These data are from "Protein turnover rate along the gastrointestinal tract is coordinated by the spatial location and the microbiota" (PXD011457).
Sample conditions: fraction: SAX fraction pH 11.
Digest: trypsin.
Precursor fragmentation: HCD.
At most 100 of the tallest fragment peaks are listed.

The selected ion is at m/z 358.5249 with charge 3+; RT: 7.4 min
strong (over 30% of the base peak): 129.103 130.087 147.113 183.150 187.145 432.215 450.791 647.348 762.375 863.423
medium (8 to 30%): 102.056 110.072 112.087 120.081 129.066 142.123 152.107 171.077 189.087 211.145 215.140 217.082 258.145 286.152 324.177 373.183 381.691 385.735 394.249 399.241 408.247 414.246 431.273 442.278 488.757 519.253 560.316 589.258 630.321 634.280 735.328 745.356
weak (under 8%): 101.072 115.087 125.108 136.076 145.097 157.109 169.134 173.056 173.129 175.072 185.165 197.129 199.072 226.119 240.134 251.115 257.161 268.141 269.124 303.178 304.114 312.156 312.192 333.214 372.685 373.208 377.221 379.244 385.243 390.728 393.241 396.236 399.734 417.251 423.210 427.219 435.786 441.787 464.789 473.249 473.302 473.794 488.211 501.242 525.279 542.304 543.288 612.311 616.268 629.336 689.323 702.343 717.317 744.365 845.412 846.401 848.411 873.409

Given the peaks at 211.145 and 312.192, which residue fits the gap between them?
Gap of 101.047 observed, consistent with residue mass 101.048 for threonine (T).

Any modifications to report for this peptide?
No modification to report.

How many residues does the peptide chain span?
The peptide is 9 residues long.

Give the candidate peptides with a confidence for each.
1. PLTDSERQK, 99%

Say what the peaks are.
183.15  a2
129.10  y1-H2O
647.35  y5
762.38  y6
130.09  y1-NH3
863.42  y7
147.11  y1
432.22  y7++
187.15  int LT-CO
324.18  y5++
211.15  b2
217.08  int TD
189.09  int TD-CO
431.27  y3
630.32  y5-NH3
215.14  int LT
381.69  y6++
560.32  y4
373.18  int SER
414.25  y3-NH3
488.76  y8++
745.36  y6-NH3
102.06  imm. E
258.15  y2-NH3
112.09  imm. R-NH3
286.15  int ER
744.37  y6-H2O
427.22  b4
423.21  y7-H2O++
312.19  b3
197.13  int LT-H2O
629.34  y5-H2O
845.41  y7-H2O
488.21  int DSER
268.14  int ER-H2O
846.40  y7-NH3
101.07  imm. Q
501.24  int SERQ
543.29  y4-NH3
199.07  int TD-H2O
257.16  y2-H2O
542.30  y4-H2O
372.69  y6-H2O++
304.11  int TDS

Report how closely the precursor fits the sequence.
The error is +1.5 ppm, given a calculated m/z of 358.5244.

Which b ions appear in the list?
b2, b3 and b4.

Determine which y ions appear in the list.
y1, y3, y4, y5, y6, y7 and y8.